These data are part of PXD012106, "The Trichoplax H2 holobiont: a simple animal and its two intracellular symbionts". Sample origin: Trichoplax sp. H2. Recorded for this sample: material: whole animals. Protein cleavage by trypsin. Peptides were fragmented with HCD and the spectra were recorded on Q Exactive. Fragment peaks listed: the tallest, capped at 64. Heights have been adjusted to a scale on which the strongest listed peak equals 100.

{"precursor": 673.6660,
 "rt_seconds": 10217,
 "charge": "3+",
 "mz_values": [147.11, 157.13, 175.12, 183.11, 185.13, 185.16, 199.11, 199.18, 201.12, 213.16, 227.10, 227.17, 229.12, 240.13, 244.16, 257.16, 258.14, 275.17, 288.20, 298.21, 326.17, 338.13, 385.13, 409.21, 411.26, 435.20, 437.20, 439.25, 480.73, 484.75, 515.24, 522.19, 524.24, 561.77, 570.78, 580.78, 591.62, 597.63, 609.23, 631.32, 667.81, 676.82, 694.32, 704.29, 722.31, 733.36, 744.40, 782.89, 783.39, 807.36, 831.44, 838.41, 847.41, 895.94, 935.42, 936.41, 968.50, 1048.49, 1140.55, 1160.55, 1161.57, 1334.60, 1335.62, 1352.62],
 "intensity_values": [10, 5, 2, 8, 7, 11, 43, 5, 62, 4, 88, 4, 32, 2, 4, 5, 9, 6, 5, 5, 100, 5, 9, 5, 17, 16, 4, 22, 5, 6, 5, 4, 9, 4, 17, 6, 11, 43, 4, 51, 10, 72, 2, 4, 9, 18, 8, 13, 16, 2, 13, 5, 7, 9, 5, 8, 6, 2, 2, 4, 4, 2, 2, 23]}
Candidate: VEPEVIPDGDHSLPVC[Carbamidomethyl]QK
Match probability: 0.99
Next best: -
Modifications: carbamidomethylation on C16
Molecular formula: C87H139N23O30S
Calculated monoisotopic mass: 2017.9779 Da
Error: -0.9 ppm
Bonds covered: 13 of 17
From protein: Fructose-bisphosphate aldolase (TRIADDRAFT_38271, B3S803)
Precursor neutral mass: 2017.976 Da
Ion assignments: 147.11 is y1 | 275.17 is y2 | 435.20 is y3 | 631.32 is y5 | 744.40 is y6 | 831.44 is y7 | 968.50 is y8 | 484.75 is y8(2+) | 1140.55 is y10 | 570.78 is y10(2+) | 1352.62 is y12 | 676.82 is y12(2+) | 733.36 is y13(2+) | 782.89 is y14(2+) | 847.41 is y15(2+) | 895.94 is y16(2+) | 597.63 is y16(3+) | 229.12 is b2 | 326.17 is b3 | 257.16 is y2-18 | 258.14 is y2-17 | 561.77 is y10-18(2+) | 1334.60 is y12-18 | 667.81 is y12-18(2+) | 838.41 is y15-18(2+) | 437.20 is b4-18 | 201.12 is a2 | 185.16 is int. VI-28 | 199.11 is int. EP-28 | 213.16 is int. VI | 227.10 is int. EP | 385.13 is int. PDGD | 439.25 is int. PEVI | 522.19 is int. PDGDH | 609.23 is int. PDGDHS | 783.39 is y14(2+) M+1 | 1335.62 is y12-18 M+1